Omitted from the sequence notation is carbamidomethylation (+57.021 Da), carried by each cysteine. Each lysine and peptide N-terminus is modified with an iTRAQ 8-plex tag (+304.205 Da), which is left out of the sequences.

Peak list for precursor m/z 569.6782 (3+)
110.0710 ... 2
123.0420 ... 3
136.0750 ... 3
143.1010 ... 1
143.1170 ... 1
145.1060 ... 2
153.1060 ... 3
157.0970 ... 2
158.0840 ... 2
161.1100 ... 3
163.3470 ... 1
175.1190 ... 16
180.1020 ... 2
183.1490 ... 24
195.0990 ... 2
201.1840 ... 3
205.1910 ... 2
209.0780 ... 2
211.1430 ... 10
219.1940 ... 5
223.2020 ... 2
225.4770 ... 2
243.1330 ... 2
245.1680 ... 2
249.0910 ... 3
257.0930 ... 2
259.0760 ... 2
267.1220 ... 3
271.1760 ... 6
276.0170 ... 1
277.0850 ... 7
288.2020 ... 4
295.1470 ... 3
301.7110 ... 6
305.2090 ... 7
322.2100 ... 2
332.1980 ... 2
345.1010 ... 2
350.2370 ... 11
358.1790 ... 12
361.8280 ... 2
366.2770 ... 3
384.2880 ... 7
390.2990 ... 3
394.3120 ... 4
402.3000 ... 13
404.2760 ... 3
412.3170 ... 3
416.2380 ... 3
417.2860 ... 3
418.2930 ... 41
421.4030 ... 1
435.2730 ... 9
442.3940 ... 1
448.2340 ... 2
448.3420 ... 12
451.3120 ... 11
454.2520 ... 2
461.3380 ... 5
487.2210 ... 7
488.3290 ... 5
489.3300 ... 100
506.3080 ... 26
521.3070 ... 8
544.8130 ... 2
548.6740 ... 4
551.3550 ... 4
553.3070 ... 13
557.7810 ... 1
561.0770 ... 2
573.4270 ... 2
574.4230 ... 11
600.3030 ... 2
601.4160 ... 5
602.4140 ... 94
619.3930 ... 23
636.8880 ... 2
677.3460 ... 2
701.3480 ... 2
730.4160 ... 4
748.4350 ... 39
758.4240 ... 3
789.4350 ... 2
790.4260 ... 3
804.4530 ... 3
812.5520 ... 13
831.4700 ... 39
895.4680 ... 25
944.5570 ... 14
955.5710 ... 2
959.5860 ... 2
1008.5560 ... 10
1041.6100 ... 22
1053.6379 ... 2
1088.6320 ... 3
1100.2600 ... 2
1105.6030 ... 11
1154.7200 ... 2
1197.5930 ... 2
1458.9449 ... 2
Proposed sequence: LALPLM(ox)ELAFIR (very strong)
PTMs: oxidation on M6 | Theoretical neutral mass: 1706.0108 Da | Precursor mass error: +1.2 ppm | Intensity explained: 77% | Cleavages seen: 11 of 11 | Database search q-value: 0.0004 | Protein match: Aminotransferase class I/classII large domain-containing protein (PHATRDRAFT_39093, B7G7T4) | Precursor neutral mass: 1706.013 Da
Labelled peaks: 175.1190: y1, 288.2020: y2, 435.2730: y3, 506.3080: y4, 619.3930: y5, 748.4350: y6, 895.4680: y7, 448.2340: y7++, 1008.5560: y8, 1105.6030: y9, 553.3070: y9++, 418.2930: b1, 489.3300: b2, 602.4140: b3, 812.5520: b5, 959.5860: b6, 1088.6320: b7, 271.1760: y2-NH3, 730.4160: y6-H2O, 831.4700: y7-CH4SO, 416.2380: y7-CH4SO++, 944.5570: y8-CH4SO, 1041.6100: y9-CH4SO, 521.3070: y9-CH4SO++, 390.2990: a1, 461.3380: a2, 574.4230: a3, 183.1490: internal LP-CO, 211.1430: internal LP, 243.1330: internal EL, 249.0910: internal M(ox)E-CO, 259.0760: internal M(ox)E-H2O, 277.0850: internal M(ox)E, 332.1980: internal LAF, 358.1790: internal PLM(ox), 487.2210: internal PLM(ox)E, 600.3030: internal PLM(ox)EL, 305.2090: tag ion

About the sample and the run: The sample derives from Phaeodactylum tricornutum. Recorded for this sample: material: cells. Protein cleavage by trypsin. What were the spectra measured on? LTQ Orbitrap Velos.